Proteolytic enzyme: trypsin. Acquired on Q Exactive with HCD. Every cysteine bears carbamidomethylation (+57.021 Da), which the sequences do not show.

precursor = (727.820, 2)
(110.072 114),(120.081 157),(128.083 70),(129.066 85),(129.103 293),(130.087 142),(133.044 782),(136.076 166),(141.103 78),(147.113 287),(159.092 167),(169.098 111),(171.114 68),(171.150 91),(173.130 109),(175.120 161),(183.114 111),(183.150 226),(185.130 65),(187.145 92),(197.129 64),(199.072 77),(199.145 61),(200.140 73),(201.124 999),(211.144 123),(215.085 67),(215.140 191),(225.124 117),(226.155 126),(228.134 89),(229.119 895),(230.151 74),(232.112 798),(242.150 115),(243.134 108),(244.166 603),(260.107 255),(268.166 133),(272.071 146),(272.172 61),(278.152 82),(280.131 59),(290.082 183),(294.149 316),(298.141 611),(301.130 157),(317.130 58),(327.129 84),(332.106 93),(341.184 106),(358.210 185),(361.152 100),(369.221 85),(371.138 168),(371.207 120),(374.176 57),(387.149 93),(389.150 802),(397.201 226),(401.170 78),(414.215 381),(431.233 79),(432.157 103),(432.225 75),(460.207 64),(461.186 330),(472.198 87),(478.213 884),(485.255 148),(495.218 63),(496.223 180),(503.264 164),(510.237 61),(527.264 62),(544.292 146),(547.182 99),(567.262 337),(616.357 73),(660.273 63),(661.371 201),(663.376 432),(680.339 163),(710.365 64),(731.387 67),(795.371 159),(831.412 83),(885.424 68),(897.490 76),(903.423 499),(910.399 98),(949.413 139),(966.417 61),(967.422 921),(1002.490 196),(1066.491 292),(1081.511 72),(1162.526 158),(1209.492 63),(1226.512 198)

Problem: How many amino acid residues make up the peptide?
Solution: A total of 12 residues.

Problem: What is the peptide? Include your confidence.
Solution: VECVGDDIAW[Oxidation]M[Oxidation]K
Confidence: 0.90

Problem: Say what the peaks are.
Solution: 201.124 a_2, 967.422 y_8, 229.119 b_2, 478.213 y_3-H2O, 389.150 b_3, 133.044 Imm-C(cam), 903.423 y_8-CH4SO, 567.262 y_4, 294.149 y_2, 129.103 y_1-H2O, 1066.491 y_9, 147.113 y_1, 1226.512 y_10, 1002.490 y_9-CH4SO, 496.223 y_3, 371.138 b_3-H2O, 159.092 Imm-W, 503.264 y_4-CH4SO, 680.339 y_5, 795.371 y_6, 1162.526 y_10-CH4SO, 130.087 y_1-NH3, 949.413 y_8-H2O, 432.157 int CVGD, 361.152 a_3, 910.399 y_7, 401.170 int GDDI, 432.225 y_3-CH4SO, 230.151 y_2-CH4SO, 660.273 b_6, 1209.492 y_10-NH3, 317.130 int CVG

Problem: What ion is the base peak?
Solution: m/z 201.124 corresponds to a_2, i.e. the first 2 residues (VE), charge 1+, minus CO.

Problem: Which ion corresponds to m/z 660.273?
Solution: The signal at m/z 660.273 corresponds to b_6, namely the first 6 residues (VECVGD), charge 1+.

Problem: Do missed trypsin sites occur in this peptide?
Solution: Count: 0.

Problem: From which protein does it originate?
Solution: Phosphoenolpyruvate carboxykinase, cytosolic [GTP] (PCK1, P35558), residues 305 to 316.